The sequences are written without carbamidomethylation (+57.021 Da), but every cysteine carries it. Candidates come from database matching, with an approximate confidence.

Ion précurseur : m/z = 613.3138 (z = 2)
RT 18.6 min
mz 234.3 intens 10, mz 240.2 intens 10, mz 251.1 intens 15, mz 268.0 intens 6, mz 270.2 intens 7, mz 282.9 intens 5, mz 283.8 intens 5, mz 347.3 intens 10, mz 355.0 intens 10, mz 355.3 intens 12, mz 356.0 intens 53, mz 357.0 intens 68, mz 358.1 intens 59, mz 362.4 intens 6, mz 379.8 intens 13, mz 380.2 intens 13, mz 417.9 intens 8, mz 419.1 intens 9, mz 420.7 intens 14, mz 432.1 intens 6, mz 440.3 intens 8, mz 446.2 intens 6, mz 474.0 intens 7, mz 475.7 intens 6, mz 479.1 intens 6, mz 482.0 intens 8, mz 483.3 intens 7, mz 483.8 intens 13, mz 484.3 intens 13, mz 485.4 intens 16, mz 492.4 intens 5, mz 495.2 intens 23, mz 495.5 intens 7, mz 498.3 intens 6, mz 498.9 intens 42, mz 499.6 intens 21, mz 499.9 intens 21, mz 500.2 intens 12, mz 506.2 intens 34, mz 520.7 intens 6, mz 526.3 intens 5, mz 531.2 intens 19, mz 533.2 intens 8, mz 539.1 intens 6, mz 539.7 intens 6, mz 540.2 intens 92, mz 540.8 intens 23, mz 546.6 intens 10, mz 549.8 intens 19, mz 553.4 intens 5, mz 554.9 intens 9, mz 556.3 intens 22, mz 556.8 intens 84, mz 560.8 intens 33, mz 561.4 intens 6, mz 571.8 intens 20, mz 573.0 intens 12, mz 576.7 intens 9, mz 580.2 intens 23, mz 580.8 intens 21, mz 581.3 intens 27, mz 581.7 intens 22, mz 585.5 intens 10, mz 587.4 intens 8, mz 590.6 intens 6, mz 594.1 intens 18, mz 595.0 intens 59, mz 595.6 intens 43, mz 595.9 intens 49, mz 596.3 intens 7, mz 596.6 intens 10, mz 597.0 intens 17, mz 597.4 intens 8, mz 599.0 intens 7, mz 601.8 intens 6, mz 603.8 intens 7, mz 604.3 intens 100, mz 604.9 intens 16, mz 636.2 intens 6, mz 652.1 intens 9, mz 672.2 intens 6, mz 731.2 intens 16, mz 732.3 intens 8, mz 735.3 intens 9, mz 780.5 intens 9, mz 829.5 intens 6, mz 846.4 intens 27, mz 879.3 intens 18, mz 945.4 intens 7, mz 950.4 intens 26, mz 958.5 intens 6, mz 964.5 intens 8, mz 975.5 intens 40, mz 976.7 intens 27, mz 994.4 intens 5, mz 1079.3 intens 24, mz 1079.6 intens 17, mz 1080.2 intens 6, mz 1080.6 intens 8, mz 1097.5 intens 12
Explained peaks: 347.3: y3+ +AEK, 446.2: y4+ +V, 846.4: y7+ +DRE, 975.5: y8+ +E, 556.8: y9++ +H, 251.1: b2+ +IH, 380.2: b3+ +E, 495.2: b4+ +D, 950.4: b8+, 540.2: b9++ +E, 829.5: y7-NH3+, 958.5: y8-NH3+, 604.3: precursor-H2O++, 976.7: y8+ isotope
Likeliest peptide: IHEDREVAEK
Posterior probability: 99%
Modifications: none; Formula: C51H84N16O19; Precursor mass error: +2.6 ppm; Matched intensity: 27%; Backbone bonds with an ion: 8 of 9; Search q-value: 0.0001; Neutral mass: 1224.613 Da; Residues whose order the peaks leave open: R5-E6

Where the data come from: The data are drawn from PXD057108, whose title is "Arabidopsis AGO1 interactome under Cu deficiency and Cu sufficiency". Sample organism: Arabidopsis thaliana. Sample details: strain: Col-0; material: seedlings; time: 12 days growth; extract: Strep-Tactin affinity purification of TST-AGO1 complexes. The proteins had been digested by trypsin. Instrument: Orbitrap Fusion (fragmentation by CID). Fragment m/z values are accurate only to about 0.5.